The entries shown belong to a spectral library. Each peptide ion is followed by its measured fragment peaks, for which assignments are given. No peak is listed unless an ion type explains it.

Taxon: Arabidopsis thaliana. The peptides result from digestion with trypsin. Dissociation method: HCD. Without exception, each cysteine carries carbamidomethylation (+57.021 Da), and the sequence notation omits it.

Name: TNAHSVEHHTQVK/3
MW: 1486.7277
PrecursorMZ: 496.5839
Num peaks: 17
129.102 100 y1-H2O
130.086 69 y1-NH3
147.112 78 y1
216.097 72 b2
246.181 33 y2
306.676 30 y5 2+
357.214 20 y3-NH3
367.173 20 HTQ internal
453.209 19 HSVE internal
475.288 53 y4
532.776 23 y9 2+
594.338 20 y5-H2O
612.347 49 y5
739.335 22 b7
749.400 19 y6
876.400 19 b8
1064.550 46 y9
Reliability: 99%

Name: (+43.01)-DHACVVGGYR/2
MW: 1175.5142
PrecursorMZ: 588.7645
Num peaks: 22
110.071 52 Imm-H
136.075 9 Imm-Y
158.092 5 y1-NH3
175.119 18 y1
181.108 6 HA-CO internal
209.103 12 HA internal
260.108 7 CV internal
268.103 4 a2
278.088 8 b2-H2O
296.099 60 b2
321.154 5 y2-NH3
331.143 4 ACV internal
367.136 16 b3
435.199 10 y4-NH3
452.225 22 y4
509.748 18 y9 2+
527.166 9 b4
551.294 29 y5
580.253 5 precursor-NH3 2+
650.362 24 y6
810.393 100 y7
881.429 96 y8
Reliability: 85%

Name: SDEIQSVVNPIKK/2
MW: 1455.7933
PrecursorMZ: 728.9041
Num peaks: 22
129.102 21 y1-H2O
130.086 7 y1-NH3
147.112 11 y1
175.072 9 a2
203.066 70 b2
216.098 7 QS internal
275.208 23 y2
311.171 7 VNP internal
325.189 7 NPI internal
332.109 100 b3
339.240 11 PIK internal
417.196 7 a4
445.193 13 b4
485.345 41 y4
497.805 9 y9-H2O 2+
599.389 23 y5
698.452 15 y6
797.525 16 y7
884.554 60 y8
994.601 9 y9-H2O
995.589 39 y9-NH3
1012.611 34 y9
Reliability: 99%

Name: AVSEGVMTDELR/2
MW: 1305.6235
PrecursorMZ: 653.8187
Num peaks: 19
143.118 87 a2
171.113 33 b2
175.119 21 y1
187.107 5 VS internal
189.087 17 SE-CO internal
217.081 24 SE internal
240.135 8 b3-H2O
258.145 7 b3
274.105 25 SEG internal
288.203 21 y2
417.247 23 y3
532.272 13 y4
633.321 30 y5
764.361 99 y6
863.428 24 y7
920.451 98 y8
1031.487 7 y9-H2O
1049.487 26 y9
1136.522 100 y10
Reliability: 99%

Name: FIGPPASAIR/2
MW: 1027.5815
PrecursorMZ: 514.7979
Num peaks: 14
120.080 50 Imm-F
127.086 18 GP-CO internal
155.081 12 GP internal
175.119 12 y1
233.164 40 a2
261.159 5 b2
307.683 5 y6 2+
356.211 14 y7 2+
517.311 8 y5
614.362 56 y6
711.413 15 y7
750.428 4 y8-H2O
751.411 7 y8-NH3
768.436 100 y8
Reliability: 99%

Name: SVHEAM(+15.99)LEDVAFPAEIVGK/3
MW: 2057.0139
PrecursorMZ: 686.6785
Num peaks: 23
169.097 17 b2-H2O
187.108 14 b2
204.134 18 y2
298.140 52 PAE internal
303.202 17 y3
324.165 15 b3
357.212 29 y7 2+
411.224 48 PAEI internal
416.289 14 y4
453.205 14 b4
510.293 16 PAEIV internal
514.723 15 b9 2+
524.251 26 b5
616.359 11 y6
671.282 42 b6
695.404 11 y7-H2O
713.421 100 y7
784.364 26 b7
860.490 27 y8
913.403 16 b8
931.525 24 y9
1028.435 74 b9
1198.526 13 b11
Reliability: 99%